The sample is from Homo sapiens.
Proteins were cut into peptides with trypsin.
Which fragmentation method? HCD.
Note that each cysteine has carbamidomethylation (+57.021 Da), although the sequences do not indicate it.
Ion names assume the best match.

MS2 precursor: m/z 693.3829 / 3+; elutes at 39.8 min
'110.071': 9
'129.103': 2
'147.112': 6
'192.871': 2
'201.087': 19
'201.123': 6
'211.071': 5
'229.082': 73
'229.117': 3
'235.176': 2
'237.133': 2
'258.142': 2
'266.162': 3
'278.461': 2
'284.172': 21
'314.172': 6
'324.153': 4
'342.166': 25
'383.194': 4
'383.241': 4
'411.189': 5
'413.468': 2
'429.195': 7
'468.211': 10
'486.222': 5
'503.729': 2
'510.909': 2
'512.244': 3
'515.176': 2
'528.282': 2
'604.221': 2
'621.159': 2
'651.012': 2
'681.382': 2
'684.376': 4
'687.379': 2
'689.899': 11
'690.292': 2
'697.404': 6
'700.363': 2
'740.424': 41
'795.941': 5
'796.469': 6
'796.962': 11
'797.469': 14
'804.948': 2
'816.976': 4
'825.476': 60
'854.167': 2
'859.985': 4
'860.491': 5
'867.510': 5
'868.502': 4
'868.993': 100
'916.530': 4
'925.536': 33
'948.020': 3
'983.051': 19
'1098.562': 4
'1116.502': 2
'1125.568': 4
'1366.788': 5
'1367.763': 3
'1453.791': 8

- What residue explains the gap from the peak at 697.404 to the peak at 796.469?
  The gap amounts to 99.065; the matching residue is valine (V) at residue mass 99.068.

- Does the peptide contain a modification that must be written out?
  Yes. To report: acetylation on the N-terminus.

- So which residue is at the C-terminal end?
  Residue: lysine (K).

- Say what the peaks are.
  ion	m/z
y1	147.11
y2	284.17
y3	383.24
y6	697.40
y7	796.47
y8	867.51
y13(2+)	689.90
y14(2+)	740.42
y15(2+)	796.96
y16(2+)	825.48
y17(2+)	868.99
y18(2+)	925.54
y19(2+)	983.05
b2	229.08
b3	342.17
b4	429.20
b5	486.22
b11	1098.56
y1-H2O	129.10
y2-H2O	266.16
y13-NH3(2+)	681.38
y17-H2O(2+)	859.99
y17-NH3(2+)	860.49
y18-H2O(2+)	916.53
b2-H2O	211.07
b3-H2O	324.15
b4-H2O	411.19
b5-H2O	468.21
a2	201.09
a3	314.17
precursor-H2O(3+)	687.38
LS internal	201.12
DL internal	229.12
VH internal	237.13
H immonium	110.07
y15(2+) M+1	797.47

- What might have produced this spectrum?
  {"[+42.0106]-ADLSGITGARNLAVSQVVHK": 0.99}

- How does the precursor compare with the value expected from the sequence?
  The computed m/z is 693.3833; the error is therefore -0.5 ppm.

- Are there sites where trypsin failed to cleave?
  Cleavage did not occur after R10; the total is 1.

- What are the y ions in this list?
  y1, y2, y3, y6, y7, y8, y13, y14, y15, y16, y17, y18 and y19.